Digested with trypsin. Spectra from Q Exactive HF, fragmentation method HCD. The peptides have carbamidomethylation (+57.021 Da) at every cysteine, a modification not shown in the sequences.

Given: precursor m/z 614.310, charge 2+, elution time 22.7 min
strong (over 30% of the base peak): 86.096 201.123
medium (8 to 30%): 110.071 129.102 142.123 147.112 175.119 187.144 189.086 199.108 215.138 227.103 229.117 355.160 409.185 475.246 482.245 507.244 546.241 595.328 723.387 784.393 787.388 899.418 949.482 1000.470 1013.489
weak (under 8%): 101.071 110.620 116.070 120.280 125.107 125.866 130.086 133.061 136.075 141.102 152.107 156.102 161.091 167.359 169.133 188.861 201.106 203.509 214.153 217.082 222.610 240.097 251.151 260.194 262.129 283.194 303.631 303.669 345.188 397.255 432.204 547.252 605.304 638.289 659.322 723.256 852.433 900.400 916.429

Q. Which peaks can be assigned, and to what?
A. Imm-L/I = 86.096 | Imm-Q = 101.071 | Imm-H = 110.071 | y1 = 175.119 | a2 = 187.144 | b2 = 215.138 | y3-CH4SO = 345.188 | internal PEQ = 355.160 | y3 = 409.185 | y8-CH4SO++ = 475.246 | y4-CH4SO = 482.245 | y8++ = 507.244 | y4 = 546.241 | y5-CH4SO = 595.328 | parent-H2O++ = 605.304 | y5 = 659.322 | y6-CH4SO = 723.387 | y6 = 787.388 | y7-CH4SO = 852.433 | y7 = 916.429 | y8-CH4SO = 949.482 | y8 = 1013.489

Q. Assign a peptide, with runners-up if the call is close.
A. LTPEQLHSM(+15.99)R 99%

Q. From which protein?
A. Cytochrome c oxidase assembly factor 3 homolog, mitochondrial (COA3, Q9Y2R0, Homo sapiens), residues 30 to 39.